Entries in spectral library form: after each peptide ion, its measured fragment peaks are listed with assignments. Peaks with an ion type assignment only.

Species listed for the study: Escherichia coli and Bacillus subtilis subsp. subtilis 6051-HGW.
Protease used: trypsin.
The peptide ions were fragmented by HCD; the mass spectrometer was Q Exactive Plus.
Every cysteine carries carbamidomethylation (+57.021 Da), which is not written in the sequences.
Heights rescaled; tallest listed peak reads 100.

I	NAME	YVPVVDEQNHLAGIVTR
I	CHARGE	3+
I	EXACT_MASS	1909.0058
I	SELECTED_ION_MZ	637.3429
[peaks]
136.08 <72%> <imm(Y)>
169.13 <86%> <int(VP-CO)>
175.12 <11%> <y1>
197.13 <53%> <int(VP)>
235.14 <86%> <a2>
263.14 <15%> <b2>
296.20 <8%> <int(VPV)>
375.23 <14%> <y3>
411.23 <14%> <int(PVVD)>
433.77 <9%> <y8^2>
540.27 <5%> <int(PVVDE)>
545.34 <20%> <y5>
549.96 <44%> <y15^3>
616.38 <62%> <y6>
619.34 <14%> <y11^2>
668.33 <5%> <y12-NH3^2>
676.85 <29%> <y12^2>
717.87 <9%> <y13-NH3^2>
726.38 <100%> <y13^2>
729.46 <32%> <y7>
775.91 <41%> <y14^2>
815.93 <8%> <y15-NH3^2>
824.44 <75%> <y15^2>
866.52 <17%> <y8>
980.56 <10%> <y9>
1352.69 <11%> <y12>
Posterior probability: 99%

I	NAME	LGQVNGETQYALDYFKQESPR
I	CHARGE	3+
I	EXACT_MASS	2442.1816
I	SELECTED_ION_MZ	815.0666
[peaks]
171.11 <14%> <b2>
186.09 <14%> <int(GQ)>
299.17 <100%> <b3>
359.20 <17%> <y3>
370.25 <12%> <a4>
398.24 <11%> <b4>
616.31 <36%> <y5>
677.33 <10%> <y11^2>
744.40 <12%> <y6>
873.43 <22%> <y14^2>
873.93 <36%> <y14^2+i>
966.46 <43%> <y16^2>
1023.47 <68%> <y17^2>
1054.53 <11%> <y8>
1073.01 <16%> <y18^2>
1169.55 <41%> <y9>
1282.64 <38%> <y10>
1353.70 <20%> <y11>
1516.74 <15%> <y12>
Posterior probability: 99%